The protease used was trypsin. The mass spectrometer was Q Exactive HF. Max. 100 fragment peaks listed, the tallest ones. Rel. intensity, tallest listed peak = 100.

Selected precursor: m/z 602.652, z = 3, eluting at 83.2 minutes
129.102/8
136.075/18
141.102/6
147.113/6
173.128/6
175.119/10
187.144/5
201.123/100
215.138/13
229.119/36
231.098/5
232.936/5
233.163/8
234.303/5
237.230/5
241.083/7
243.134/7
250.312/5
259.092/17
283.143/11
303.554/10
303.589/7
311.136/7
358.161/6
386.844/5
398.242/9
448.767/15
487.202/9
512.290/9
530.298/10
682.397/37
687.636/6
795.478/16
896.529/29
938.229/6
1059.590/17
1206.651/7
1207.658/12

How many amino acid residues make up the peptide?
The peptide has 15 residues.

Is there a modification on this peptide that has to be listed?
No, none.

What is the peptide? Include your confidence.
1) DLEEIFYTLGLHLSR [0.99]

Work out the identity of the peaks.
{"175.119": "y1", "512.290": "y4", "682.397": "y6", "795.478": "y7", "398.242": "y7++", "896.529": "y8", "448.767": "y8++", "1059.590": "y9", "530.298": "y9++", "1206.651": "y10", "229.119": "b2", "358.161": "b3", "487.202": "b4", "201.123": "a2", "187.144": "TL-CO internal", "215.138": "TL internal", "231.098": "EE-CO internal", "241.083": "EE-H2O internal", "243.134": "LE internal", "259.092": "EE internal", "283.143": "FY-CO internal", "311.136": "FY internal", "136.075": "imm(Y)"}

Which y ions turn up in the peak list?
y1, y4, y6, y7, y8, y9 and y10.

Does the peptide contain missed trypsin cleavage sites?
Count: 0.

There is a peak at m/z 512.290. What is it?
Ion: y4. m/z: 512.290. Corresponds to the last 4 residues (HLSR), charge 1+.

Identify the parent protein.
Cell division cycle and apoptosis regulator protein 1 (CCAR1, Q17R04), residues 943 to 957.